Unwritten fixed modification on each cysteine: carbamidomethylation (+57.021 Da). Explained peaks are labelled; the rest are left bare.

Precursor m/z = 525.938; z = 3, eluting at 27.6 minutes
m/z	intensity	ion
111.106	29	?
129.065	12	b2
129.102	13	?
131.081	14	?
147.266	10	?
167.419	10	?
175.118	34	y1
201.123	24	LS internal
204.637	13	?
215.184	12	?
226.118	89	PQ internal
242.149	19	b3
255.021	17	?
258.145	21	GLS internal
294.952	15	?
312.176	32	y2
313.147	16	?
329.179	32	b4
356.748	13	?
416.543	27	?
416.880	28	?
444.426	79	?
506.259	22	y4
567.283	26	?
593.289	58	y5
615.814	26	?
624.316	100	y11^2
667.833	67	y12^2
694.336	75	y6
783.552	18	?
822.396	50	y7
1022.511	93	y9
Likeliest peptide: AGLSPQSLQTSGHHR
Certainty: high
Close rivals: none close
Mods: none | Molecular formula: C65H106N24O22 | Matched intensity: 66% | Bonds covered: 10 of 14 | From protein: Aurora kinase A- and ninein-interacting protein (AUNIP, Q9H7T9)

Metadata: The analysed material came from Homo sapiens. The fragments were produced by HCD.